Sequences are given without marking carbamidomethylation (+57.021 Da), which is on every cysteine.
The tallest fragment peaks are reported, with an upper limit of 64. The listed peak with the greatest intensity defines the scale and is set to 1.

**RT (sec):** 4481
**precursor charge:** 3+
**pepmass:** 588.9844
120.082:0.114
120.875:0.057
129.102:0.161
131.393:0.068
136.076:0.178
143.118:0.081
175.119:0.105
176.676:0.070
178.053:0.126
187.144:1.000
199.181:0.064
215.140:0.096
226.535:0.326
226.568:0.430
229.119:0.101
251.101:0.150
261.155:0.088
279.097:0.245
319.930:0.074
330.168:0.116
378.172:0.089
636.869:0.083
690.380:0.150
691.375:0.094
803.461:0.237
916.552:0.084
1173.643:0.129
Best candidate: TLDYVEQIISDKVNK
Confidence: high
Not ruled out: none found
Mods: none
Chemical formula: C78H129N19O27
Theoretical neutral mass: 1763.9305 Da
Explained intensity: 62%
Bond coverage: 8 of 14
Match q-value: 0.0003
Identified fragments:
a2 187.144
int DY 279.097
y7 803.461
imm. Y 136.076
y1-H2O 129.102
y6 690.380
int DY-CO 251.101
y10 1173.643
b3 330.168
int LD 229.119
b2 215.140
y2 261.155
y8 916.552
y11++ 636.869

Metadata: The sample was sourced from Fervidobacterium changbaicum. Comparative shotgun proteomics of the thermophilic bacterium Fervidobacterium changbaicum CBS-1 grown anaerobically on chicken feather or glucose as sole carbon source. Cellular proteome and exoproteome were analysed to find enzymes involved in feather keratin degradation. Recorded for this sample: strain: CBS-1; genome: CP026721. Digest: trypsin. MS/MS acquired on Orbitrap Exploris 480.